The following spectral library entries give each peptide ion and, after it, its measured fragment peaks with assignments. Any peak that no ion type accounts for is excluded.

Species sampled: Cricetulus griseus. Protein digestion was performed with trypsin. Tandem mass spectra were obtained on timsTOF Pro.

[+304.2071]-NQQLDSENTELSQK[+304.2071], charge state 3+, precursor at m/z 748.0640
290.192[157] [y2(2+)]
562.350[341] [y2-17]
579.377[165] [y2]
647.379[184] [a3]
666.411[869] [y3]
675.377[382] [b3]
779.491[214] [y4]
788.468[999] [b4]
990.524[128] [b6]
1119.581[351] [b7]
Posterior probability: 0.99

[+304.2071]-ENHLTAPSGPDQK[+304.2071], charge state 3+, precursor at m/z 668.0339
110.072[999] [imm H]
343.179[112] [b3(2+)]
399.726[202] [b4(2+)]
441.243[128] [b5-18(2+)]
548.303[670] [b2]
579.379[316] [y2]
657.360[227] [a3]
685.363[121] [b3]
694.403[130] [y3]
791.457[85] [y4]
798.429[218] [b4]
918.477[71] [y6-17]
935.515[139] [y6]
Posterior probability: 0.99